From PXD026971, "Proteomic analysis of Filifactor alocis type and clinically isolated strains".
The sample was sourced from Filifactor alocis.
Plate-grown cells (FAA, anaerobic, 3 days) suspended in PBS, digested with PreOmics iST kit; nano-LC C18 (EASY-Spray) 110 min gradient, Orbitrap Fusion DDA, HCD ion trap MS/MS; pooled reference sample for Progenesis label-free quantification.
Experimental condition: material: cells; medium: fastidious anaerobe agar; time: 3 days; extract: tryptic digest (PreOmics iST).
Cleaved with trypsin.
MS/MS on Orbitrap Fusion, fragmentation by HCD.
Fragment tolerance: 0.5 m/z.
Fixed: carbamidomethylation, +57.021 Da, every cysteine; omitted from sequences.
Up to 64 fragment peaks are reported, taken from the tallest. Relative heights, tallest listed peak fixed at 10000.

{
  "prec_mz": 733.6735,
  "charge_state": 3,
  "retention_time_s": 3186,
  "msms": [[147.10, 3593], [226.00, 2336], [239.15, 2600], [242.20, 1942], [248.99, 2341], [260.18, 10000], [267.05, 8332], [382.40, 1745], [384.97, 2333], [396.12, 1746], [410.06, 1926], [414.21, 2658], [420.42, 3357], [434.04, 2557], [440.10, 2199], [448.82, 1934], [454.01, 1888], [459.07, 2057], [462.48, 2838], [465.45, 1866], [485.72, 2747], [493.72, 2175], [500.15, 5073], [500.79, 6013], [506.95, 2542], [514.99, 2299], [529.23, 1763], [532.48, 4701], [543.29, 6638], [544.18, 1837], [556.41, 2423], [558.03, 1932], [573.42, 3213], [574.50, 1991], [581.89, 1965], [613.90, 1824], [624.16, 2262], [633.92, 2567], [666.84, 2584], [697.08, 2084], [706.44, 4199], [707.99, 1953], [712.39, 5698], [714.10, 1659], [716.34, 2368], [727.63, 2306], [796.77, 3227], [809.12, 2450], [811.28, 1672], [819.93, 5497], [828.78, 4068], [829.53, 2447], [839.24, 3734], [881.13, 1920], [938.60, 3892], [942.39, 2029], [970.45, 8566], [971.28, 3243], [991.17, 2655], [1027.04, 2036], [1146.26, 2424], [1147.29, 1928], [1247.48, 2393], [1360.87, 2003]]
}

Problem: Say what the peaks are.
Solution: y1 (147.10), y2 (260.18), y8 (942.39), y11 (1247.48), y11 2+ (624.16), y13 2+ (716.34), y15 2+ (828.78), b2 (267.05), b3 (414.21), b4 (543.29), b7 (839.24), b7 2+ (420.42), b14 2+ (819.93), b17 2+ (970.45), b18 2+ (1027.04), y2-H2O (242.20), b2-H2O (248.99), b3-H2O (396.12), a2 (239.15), precursor-H2O 3+ (727.63), b4 iso1 (544.18)

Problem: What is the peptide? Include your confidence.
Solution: HEFEPQALTGM(+15.99)HEDVSDIK
Assignment confidence: 0.99